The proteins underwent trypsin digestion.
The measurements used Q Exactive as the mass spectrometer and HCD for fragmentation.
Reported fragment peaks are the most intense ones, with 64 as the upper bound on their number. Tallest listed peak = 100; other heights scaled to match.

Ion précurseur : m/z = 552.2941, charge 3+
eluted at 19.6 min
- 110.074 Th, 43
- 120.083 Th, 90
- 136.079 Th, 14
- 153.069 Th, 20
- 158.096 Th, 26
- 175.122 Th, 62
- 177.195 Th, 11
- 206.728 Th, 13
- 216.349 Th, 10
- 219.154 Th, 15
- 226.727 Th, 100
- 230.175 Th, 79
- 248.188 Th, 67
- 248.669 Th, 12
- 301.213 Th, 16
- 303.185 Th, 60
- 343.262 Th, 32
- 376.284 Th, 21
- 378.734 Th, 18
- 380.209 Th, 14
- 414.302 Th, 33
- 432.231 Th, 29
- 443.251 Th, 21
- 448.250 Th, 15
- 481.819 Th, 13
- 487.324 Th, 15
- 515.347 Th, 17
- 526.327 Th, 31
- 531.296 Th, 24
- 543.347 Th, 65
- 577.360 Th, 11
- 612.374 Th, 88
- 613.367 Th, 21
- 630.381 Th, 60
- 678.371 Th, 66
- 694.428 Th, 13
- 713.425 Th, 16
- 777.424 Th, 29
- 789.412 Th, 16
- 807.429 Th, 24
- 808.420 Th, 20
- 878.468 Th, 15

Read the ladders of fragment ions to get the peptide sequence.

The 3+ precursor ion, m/z 552.2941, has neutral mass 1653.860 Da.

We read the y series from the C-terminus, starting from water plus a proton (19.018):
y1 175.122: +156.104 = R
y2 303.185: +128.063 = Q
y3 432.231: +129.046 = E
y4 531.296: +99.065 = V
y5 678.371: +147.075 = F
y6 807.429: +129.058 = E
y7 878.468: +71.039 = A
Beyond the last y ion, up to the whole peptide (MH+): 776.40 = unidentified residues

The b series goes from the N-terminus, and its starting value is a proton (1.007):
b1 343.262: +342.255 = L/I with the terminal +229.16
b2 414.302: +71.040 = A
b3 543.347: +129.045 = E
b4 630.381: +87.034 = S
b5 777.424: +147.043 = M(+15.99)

So the match is (tmt)-LAESM(ox)AEFVEQR, and its mass works out to 1653.824 Da. These steps cannot tell L from I.

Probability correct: 0.99
What each peak is: 120.083 = imm(F), 158.096 = y1-NH3+, 175.122 = y1+, 230.175 = intact tag, 303.185 = y2+, 343.262 = b1+, 414.302 = b2+, 432.231 = y3+, 515.347 = a3+, 531.296 = y4+, 543.347 = b3+, 612.374 = b4-H2O+, 613.367 = b4-H2O+ isotope, 630.381 = b4+, 678.371 = y5+, 713.425 = b5-CH4SO+, 777.424 = b5+, 789.412 = y6-H2O+, 807.429 = y6+, 808.420 = y6+ isotope, 878.468 = y7+